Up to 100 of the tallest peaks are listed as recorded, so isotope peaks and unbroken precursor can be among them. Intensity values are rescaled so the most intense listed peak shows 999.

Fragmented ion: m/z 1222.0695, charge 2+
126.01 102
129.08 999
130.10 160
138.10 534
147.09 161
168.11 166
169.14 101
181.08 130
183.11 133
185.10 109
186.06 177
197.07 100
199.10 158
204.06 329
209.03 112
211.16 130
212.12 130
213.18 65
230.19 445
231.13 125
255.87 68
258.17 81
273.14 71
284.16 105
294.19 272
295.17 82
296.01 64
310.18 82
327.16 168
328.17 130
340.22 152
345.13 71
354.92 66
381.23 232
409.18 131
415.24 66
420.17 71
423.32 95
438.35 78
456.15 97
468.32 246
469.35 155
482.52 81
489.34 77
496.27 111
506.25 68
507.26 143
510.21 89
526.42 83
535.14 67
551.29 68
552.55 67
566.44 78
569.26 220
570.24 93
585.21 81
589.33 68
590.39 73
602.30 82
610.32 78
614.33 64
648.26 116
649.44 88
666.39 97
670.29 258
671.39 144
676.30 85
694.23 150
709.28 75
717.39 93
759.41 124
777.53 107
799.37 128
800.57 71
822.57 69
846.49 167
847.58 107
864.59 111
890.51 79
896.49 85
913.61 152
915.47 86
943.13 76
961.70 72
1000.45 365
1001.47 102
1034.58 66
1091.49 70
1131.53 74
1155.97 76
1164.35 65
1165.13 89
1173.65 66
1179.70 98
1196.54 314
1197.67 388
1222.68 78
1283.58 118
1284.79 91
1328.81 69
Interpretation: EPTKPLES(+79.97)PTSPVSNETTSSFK (prob. 60%); EPTKPLESPT(+79.97)SPVSNETTSSFK (prob. 25%); EPTKPLESPTS(+79.97)PVSNETTSSFK (prob. 10%)
What each peak is for the leading candidate: [(129.08, "y1-H2O"), (147.09, "y1"), (199.10, "a2"), (209.03, "b2-H2O"), (294.19, "y2"), (310.18, "b3-H2O"), (328.17, "b3"), (381.23, "y3"), (438.35, "b4-H2O"), (456.15, "b4"), (468.32, "y4"), (535.14, "b5-H2O"), (551.29, "y5-H2O"), (569.26, "y5"), (570.24, "y5 iso1"), (648.26, "b6-H2O"), (666.39, "b6"), (670.29, "y6"), (671.39, "y6 iso1"), (799.37, "y7"), (1000.45, "y9"), (1001.47, "y9 iso1"), (1196.54, "y11"), (1283.58, "y12")]

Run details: Taxon: Mus musculus. Instrument = Orbitrap Fusion Lumos. Expect fragment mass errors of up to 0.5 m/z.